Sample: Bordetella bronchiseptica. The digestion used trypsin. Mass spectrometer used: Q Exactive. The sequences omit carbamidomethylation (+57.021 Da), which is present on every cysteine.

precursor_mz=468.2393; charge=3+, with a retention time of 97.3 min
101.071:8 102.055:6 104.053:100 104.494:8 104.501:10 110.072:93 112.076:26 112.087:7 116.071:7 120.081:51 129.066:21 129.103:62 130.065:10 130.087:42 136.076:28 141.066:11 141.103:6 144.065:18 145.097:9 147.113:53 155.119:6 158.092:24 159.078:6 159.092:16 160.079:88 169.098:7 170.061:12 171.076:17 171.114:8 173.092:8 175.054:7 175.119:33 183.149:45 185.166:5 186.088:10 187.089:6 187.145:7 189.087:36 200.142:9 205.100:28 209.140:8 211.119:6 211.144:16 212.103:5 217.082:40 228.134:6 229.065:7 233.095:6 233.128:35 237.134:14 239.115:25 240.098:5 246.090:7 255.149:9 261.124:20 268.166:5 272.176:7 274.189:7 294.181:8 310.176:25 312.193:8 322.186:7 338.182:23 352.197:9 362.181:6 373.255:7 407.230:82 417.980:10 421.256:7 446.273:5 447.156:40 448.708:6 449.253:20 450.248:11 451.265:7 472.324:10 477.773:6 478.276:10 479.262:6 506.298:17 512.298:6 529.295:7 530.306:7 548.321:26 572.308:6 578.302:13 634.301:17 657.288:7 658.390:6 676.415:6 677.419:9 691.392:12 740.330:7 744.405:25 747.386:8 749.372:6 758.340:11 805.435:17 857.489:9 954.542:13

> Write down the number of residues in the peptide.
12 residues long.

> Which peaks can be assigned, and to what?
y1 +K 147.113
y2 +Y 310.176
y3 +P 407.230
y4 +V 506.298
y5++ +H 322.186
y6 +T 744.405
y7 +I 857.489
y8 +P 954.542
y8++ 477.773
b2 +MT 233.095
y1-H2O 129.103
y1-NH3 130.087
a2 205.100
TPI-H2O internal 294.181
TPI internal 312.193
THV internal 338.182
ITH internal 352.197
PITH internal 449.253
ITHV internal 451.265
PITHV internal 548.321
immonium M 104.053
immonium H 110.072
immonium Y 136.076

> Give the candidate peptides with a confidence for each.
{"MTDTPITHVPYK": "99%"}

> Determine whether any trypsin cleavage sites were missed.
There are none.